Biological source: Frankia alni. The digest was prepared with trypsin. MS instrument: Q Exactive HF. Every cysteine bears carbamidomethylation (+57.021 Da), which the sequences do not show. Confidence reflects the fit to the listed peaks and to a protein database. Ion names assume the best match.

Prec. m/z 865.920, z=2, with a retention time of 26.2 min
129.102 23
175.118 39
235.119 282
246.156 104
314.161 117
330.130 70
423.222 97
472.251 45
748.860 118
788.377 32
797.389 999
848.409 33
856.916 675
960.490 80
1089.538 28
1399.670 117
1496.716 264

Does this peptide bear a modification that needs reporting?
No, none to report.

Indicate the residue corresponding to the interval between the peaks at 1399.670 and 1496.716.
The step is 97.046; proline (P) has residue mass 97.053 and matches it.

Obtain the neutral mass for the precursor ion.
First m/z − 1.00728, then × 2: 1729.825 Da.

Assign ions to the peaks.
{"175.118": "y1", "246.156": "y2", "472.251": "y4", "960.490": "y9", "1089.538": "y10", "1399.670": "y12", "1496.716": "y13", "748.860": "y13^2", "797.389": "y14^2", "235.119": "b2", "788.377": "y14-H2O^2", "314.161": "b3-H2O", "856.916": "prec-H2O^2"}

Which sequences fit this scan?
HPPYFEGMATKPEAR
Match confidence: very high

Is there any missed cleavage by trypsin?
Missed sites: 0.

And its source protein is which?
Aconitate hydratase A (acnA, Q0RP21), residues 683 to 697.